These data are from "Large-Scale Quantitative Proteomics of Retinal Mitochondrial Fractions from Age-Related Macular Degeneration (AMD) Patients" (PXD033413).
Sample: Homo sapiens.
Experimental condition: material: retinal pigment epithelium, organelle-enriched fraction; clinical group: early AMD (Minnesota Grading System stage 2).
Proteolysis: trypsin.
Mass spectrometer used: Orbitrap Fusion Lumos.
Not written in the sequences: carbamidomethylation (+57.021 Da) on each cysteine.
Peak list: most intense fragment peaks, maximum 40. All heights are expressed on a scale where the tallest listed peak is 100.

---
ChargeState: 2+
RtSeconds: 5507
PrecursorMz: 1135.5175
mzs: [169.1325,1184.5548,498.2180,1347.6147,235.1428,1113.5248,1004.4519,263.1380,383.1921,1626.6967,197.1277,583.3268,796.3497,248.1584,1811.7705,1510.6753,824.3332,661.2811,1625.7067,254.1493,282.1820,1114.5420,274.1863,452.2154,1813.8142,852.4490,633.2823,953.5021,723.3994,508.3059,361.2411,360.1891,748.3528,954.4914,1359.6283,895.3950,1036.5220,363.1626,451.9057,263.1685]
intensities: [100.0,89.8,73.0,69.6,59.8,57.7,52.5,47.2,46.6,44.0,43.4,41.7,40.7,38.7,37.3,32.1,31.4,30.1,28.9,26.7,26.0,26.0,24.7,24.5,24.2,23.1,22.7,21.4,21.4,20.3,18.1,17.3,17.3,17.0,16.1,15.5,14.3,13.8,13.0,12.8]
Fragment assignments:
248.1584 y2 +TK
361.2411 y3 +I
508.3059 y4 +F
723.3994 y6 +TN
852.4490 y7 +E
953.5021 y8 +T
1113.5248 y9 +C
1184.5548 y10 +A
1347.6147 y11 +Y
1510.6753 y12 +Y
1625.7067 y13 +D
1811.7705 y15 +GE
1004.4519 y17(2+) +PV
263.1380 b2 +VY
360.1891 b3 +P
235.1428 a2
169.1325 internal PV-CO
197.1277 internal PV
254.1493 internal PVG
363.1626 internal TNF
383.1921 internal PVGE
498.2180 internal PVGED
661.2811 internal PVGEDY
1626.6967 y13 13C
Proposed peptides:
  VYPVGEDYYACTETNFITK (confident, 99%)
Modifications: only the fixed ones | Elemental formula: C103H148N22O34S | Precursor error: -2.0 ppm | Matched intensity: 73% | Bond coverage: 14 of 18 | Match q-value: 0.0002 | From protein: Retinoid isomerohydrolase (RPE65, Q16518) | Location: 136-154 | Neutral mass: 2269.020 Da | Order taken from the database: V1-Y2, G5-E6, T14-N15, T18-K19